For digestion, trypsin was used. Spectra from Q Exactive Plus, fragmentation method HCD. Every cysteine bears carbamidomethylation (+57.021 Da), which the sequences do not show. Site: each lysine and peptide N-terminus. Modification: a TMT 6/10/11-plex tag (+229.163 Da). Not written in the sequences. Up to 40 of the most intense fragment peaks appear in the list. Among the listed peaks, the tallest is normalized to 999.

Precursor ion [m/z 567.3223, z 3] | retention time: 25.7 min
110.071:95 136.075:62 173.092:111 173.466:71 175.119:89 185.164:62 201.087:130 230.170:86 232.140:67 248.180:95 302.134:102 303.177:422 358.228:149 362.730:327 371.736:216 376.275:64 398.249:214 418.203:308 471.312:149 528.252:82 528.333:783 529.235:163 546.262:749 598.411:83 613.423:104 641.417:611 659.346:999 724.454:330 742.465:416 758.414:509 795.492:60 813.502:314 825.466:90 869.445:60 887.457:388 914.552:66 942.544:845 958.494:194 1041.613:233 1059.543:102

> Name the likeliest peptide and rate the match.
QLGITAEVIQDAGR 99%

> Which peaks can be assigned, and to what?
{"int(TA)": 173.092, "y1+": 175.119, "int(AE)": 201.087, "intact tag": 230.170, "y2+": 232.140, "int(TAE)": 302.134, "y3+": 303.177, "b1+": 358.228, "y4+": 418.203, "b2+": 471.312, "y5-H2O+": 528.252, "b3+": 528.333, "y5-NH3+": 529.235, "y5+": 546.262, "a4+": 613.423, "b4+": 641.417, "y6+": 659.346, "b5-H2O+": 724.454, "b5+": 742.465, "y7+": 758.414, "b6-H2O+": 795.492, "b6+": 813.502, "y8-H2O+": 869.445, "y8+": 887.457, "a7+": 914.552, "b7+": 942.544, "y9+": 958.494, "b8+": 1041.613, "y10+": 1059.543}

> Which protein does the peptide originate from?
peptidyl-tRNA hydrolase (CTHT_0002220, G0RZA0, Chaetomium thermophilum), residues 192 to 205.